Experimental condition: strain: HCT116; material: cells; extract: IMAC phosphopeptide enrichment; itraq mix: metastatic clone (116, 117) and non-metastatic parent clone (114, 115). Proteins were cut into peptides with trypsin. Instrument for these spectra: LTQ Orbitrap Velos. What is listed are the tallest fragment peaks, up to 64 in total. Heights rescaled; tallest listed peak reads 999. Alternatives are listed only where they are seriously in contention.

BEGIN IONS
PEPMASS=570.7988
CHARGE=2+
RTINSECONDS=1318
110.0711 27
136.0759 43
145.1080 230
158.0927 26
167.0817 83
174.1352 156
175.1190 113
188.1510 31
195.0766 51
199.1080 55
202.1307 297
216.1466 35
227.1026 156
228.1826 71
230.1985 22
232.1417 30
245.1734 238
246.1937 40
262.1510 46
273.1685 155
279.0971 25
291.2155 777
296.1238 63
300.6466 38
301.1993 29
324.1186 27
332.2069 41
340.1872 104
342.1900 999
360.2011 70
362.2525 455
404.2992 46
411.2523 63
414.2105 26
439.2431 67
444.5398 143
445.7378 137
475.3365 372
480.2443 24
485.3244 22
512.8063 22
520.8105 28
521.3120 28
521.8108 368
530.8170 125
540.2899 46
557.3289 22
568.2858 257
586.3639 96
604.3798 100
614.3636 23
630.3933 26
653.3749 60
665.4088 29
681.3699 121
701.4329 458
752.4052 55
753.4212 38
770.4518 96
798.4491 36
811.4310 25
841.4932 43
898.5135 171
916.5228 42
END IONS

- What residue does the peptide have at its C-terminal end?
  Lysine, written K.

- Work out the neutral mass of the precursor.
  1139.583 Da, from (m/z − 1.00728) × 2.

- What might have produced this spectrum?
  [+144.1021]-GAS[+79.9663]PELAK[+144.1021] (confidence 99%)

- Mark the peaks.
  y1 291.22; y2 362.25; y3 475.34; y4 604.38; y5 701.43; b1 202.13; b2 273.17; y4-H2O 586.36; y6-H3PO4 770.45; y7-H3PO4 841.49; b3-H3PO4 342.19; b4-H3PO4 439.24; b5-H3PO4 568.29; b6-H3PO4 681.37; b7-H3PO4 752.41; a1 174.14; a2 245.17; prec-H3PO4++ 521.81; PE-CO internal 199.11; PE internal 227.10; PEL internal 340.19; cleaved tag 145.11

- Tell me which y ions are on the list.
  y1, y2, y3, y4 and y5.

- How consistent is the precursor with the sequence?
  Taking 570.7988 as the calculated m/z, the error equals -0.1 ppm.

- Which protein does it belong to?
  Actin filament-associated protein 1-like 1 (AFAP1L1, Q8TED9), residues 96 to 103.